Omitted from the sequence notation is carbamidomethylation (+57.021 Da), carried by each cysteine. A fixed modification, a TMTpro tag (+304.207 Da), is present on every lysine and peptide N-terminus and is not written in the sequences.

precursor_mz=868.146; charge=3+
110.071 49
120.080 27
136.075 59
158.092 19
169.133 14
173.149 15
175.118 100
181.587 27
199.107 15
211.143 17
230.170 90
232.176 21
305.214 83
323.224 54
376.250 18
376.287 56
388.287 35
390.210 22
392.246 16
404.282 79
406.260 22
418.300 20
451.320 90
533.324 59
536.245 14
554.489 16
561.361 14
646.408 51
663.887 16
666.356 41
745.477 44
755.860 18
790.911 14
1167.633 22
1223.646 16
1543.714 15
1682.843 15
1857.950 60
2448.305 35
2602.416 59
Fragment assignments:
m/z 175.118: y1
m/z 390.210: y3
m/z 666.356: y5
m/z 663.887: y8^2
m/z 1857.950: y13
m/z 404.282: b1
m/z 533.324: b2
m/z 646.408: b3
m/z 745.477: b4
m/z 158.092: y1-NH3
m/z 536.245: y4-NH3
m/z 1682.843: y11-NH3
m/z 376.287: a1
m/z 2602.416: prec
m/z 136.075: immonium Y
m/z 305.214: cleaved tag
Match: VELVTGEEDEKVLYSQR
Conf.: high, 99%
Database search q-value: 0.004; Protein match: E3 SUMO-protein ligase RanBP2 (Ranbp2, Q9ERU9); Organism: Mus musculus; Measured neutral mass: 2601.416 Da; Order taken from the database: T5-D9, E10-V12, L13-Y14, S15-Q16

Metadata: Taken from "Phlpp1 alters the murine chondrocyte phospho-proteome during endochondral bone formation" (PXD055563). In terms of species, the sample is from Mus musculus. Sample conditions: material: chondrocytes; extract: total protein (unenriched); fraction: 09. Proteolytic enzyme: trypsin. Measured on Orbitrap Fusion Lumos.